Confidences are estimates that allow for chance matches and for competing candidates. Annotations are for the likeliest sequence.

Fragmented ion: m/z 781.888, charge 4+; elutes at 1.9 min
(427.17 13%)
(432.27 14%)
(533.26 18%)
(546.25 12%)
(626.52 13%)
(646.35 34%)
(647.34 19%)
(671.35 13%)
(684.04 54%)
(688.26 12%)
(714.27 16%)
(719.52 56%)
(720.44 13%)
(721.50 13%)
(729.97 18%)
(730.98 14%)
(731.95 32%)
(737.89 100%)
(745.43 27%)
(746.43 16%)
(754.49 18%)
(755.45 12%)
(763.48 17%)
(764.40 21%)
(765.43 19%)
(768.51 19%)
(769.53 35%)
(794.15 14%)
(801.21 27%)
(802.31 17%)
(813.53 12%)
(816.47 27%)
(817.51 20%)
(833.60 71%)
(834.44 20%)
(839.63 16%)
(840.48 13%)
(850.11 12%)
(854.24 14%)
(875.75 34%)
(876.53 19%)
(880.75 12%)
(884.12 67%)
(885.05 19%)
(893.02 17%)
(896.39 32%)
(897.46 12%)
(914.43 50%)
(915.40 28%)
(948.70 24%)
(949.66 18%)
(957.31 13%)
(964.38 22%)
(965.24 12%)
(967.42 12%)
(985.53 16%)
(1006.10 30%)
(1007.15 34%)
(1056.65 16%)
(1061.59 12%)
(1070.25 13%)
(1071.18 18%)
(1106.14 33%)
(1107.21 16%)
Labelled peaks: 684.04 y_12^2 | 719.52 y_13^2 | 833.60 y_15^2 | 884.12 y_16^2 | 948.70 y_17^2 | 1006.10 y_18^2 | 1106.14 y_20^2 | 737.89 y_20^3 | 688.26 b_6 | 914.43 b_8 | 985.53 b_9 | 896.39 b_8-H2O | 967.42 b_9-H2O | 897.46 b_8-H2O+i | 915.40 b_8+i
Suggested sequence: SETIEQLIAEDETLDAN[+0.9840]ELGEILHAIEK
Estimated probability: 80%
Other possibilities: another sequence or form (20%)

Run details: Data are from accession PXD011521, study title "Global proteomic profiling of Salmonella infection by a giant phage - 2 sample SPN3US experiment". The enzyme used for digestion was trypsin. These spectra were measured on LTQ Orbitrap Velos. Expect fragment mass errors of up to 0.5 m/z.